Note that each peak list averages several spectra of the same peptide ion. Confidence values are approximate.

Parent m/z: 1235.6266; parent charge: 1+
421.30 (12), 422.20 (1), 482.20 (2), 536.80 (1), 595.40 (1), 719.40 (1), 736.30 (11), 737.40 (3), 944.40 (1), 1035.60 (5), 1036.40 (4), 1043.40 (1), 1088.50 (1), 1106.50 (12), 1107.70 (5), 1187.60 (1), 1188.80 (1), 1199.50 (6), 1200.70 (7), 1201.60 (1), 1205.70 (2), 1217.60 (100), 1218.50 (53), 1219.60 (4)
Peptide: EAGIELSDFVR, probability 90%
Mods: none
Monoisotopic mass: 1234.6194 Da
Organism: Escherichia coli
Order taken from the database: G3-E5, L6-D8, F9-R11
Annotated peaks: 421.30 y3, 736.30 y6, 1035.60 y9, 1106.50 y10, 1217.60 precursor-H2O, 422.20 y3 13C, 737.40 y6 13C, 1036.40 y9 13C, 1107.70 y10 13C

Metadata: Species: Escherichia coli. Precursors were fragmented using CID. Fragment tolerance: 0.5 m/z.